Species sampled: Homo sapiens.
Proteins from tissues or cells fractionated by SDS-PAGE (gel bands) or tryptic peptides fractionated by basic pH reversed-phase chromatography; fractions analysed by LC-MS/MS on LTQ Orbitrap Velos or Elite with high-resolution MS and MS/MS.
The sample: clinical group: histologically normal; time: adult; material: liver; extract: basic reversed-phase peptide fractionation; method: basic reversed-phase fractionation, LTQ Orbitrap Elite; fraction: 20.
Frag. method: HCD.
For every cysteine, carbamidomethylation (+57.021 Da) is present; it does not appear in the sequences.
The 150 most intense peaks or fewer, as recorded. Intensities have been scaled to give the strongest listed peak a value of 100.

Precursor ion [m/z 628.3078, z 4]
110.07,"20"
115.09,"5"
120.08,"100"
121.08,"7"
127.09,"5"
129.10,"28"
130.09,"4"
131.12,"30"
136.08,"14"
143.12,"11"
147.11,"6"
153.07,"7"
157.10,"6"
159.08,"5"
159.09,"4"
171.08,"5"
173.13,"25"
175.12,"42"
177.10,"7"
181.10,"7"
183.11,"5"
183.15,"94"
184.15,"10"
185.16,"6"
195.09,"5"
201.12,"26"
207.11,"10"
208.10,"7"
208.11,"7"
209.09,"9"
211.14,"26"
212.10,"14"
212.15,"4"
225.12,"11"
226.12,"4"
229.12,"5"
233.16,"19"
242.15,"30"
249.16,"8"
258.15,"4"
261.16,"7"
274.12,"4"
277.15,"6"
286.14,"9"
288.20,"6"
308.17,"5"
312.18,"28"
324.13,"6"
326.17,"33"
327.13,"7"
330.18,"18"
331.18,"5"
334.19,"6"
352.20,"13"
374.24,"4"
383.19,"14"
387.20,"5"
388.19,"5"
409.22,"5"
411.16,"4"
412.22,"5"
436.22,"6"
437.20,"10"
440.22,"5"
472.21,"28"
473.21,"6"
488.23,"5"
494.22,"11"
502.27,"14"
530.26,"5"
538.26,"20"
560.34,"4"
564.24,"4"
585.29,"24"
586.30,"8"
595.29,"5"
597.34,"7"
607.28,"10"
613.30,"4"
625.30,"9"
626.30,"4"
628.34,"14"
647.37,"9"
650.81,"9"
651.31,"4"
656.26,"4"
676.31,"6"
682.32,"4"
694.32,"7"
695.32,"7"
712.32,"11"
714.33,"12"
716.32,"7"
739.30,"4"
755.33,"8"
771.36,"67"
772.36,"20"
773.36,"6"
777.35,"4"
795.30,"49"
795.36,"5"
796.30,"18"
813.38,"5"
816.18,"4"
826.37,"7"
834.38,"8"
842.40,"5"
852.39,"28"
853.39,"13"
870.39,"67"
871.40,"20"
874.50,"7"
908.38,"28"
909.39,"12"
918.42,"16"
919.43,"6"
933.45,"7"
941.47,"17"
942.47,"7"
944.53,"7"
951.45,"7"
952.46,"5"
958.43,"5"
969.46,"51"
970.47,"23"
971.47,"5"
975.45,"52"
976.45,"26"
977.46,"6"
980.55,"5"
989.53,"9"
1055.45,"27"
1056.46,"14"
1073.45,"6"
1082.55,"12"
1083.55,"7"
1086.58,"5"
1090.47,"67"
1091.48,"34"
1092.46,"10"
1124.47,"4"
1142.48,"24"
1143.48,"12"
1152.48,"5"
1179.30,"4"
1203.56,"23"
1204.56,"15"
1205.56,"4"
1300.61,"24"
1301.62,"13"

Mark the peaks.
175.12 y1
312.18 y2
472.21 y3
585.29 y4
714.33 y5
771.36 y6
918.42 y7
975.45 y8
488.23 y8^2
1090.47 y9
1203.56 y10
1300.61 y11
650.81 y11^2
352.20 b3
409.22 b4
538.26 b5
625.30 b6
712.32 b7
813.38 b8
870.39 b9
969.46 b10
1082.55 b11
958.43 y8-NH3
1073.45 y9-NH3
334.19 b3-H2O
607.28 b6-H2O
694.32 b7-H2O
795.36 b8-H2O
852.39 b9-H2O
951.45 b10-H2O
842.40 a9
941.47 a10
129.10 int GV-CO
157.10 int GV
159.08 int TG
183.15 int PL-CO
195.09 int HG
201.12 int LD-CO
211.14 int PL
226.12 int QP
229.12 int LD
242.15 int LQ
258.15 int TGV
286.14 int LDG
324.13 int HGE
326.17 int PLD
383.19 int PLDG
411.16 int HGES
530.26 int PLDGF
110.07 imm(H)
120.08 imm(F)
121.08 imm(F) isotope
184.15 int PL-CO isotope
212.15 int PL isotope
473.21 y3 isotope
586.30 y4 isotope
626.30 b6 isotope
651.31 y11^2 isotope
772.36 y6 isotope
773.36 y6 2nd isotope
853.39 b9-H2O isotope
871.40 b9 isotope
919.43 y7 isotope
942.47 a10 isotope
952.46 b10-H2O isotope
970.47 b10 isotope
971.47 b10 2nd isotope
976.45 y8 isotope
977.46 y8 2nd isotope
1083.55 b11 isotope
1091.48 y9 isotope
1204.56 y10 isotope
1205.56 y10 2nd isotope
1301.62 y11 isotope

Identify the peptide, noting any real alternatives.
1) LTHGESSTGVLQPLDGFGELCHR, 99%